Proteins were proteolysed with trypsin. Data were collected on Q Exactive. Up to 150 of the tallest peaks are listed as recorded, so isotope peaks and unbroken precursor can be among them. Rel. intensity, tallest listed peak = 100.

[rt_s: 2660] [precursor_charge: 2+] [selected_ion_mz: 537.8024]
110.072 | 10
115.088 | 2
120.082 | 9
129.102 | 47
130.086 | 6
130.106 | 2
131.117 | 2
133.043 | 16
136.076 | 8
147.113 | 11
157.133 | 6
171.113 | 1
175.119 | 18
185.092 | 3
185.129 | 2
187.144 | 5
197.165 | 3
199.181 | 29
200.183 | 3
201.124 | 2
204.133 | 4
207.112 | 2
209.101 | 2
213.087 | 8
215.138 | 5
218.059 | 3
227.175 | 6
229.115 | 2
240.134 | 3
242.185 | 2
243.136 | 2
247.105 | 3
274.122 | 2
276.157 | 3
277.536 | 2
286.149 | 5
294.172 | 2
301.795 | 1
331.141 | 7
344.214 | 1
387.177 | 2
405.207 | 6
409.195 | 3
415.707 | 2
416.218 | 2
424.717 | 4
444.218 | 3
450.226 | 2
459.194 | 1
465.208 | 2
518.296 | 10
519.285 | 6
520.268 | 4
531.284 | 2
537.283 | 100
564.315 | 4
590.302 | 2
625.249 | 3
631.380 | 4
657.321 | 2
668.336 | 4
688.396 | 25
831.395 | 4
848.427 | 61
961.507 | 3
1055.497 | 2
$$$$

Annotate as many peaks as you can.
| m/z | ion |
|---|---|
| 175.119 | y1 +R |
| 405.207 | y3 +TE |
| 518.296 | y4 +L |
| 631.380 | y5 +L |
| 688.396 | y6 +G |
| 848.427 | y7 +C[+57.0215] |
| 424.717 | y7++ |
| 961.507 | y8 +L |
| 227.175 | b2 +LL |
| 286.149 | y2-H2O |
| 831.395 | y7-NH3 |
| 415.707 | y7-H2O++ |
| 199.181 | a2 |
| 171.113 | internal-GL |
| 187.144 | internal-LT-CO |
| 215.138 | internal-LT |
| 218.059 | internal-C[+57.0215]G |
| 274.122 | internal-LC[+57.0215] |
| 331.141 | internal-LC[+57.0215]G |
| 133.043 | immonium C(cam) |
| 200.183 | a2 isotope |

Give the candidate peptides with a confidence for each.
- LLC[+57.0215]GLLTER (high, 99%)

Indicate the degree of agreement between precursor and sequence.
The mass error is -0.1 ppm, as the calculated m/z is 537.8024.

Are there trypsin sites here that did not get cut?
It has none.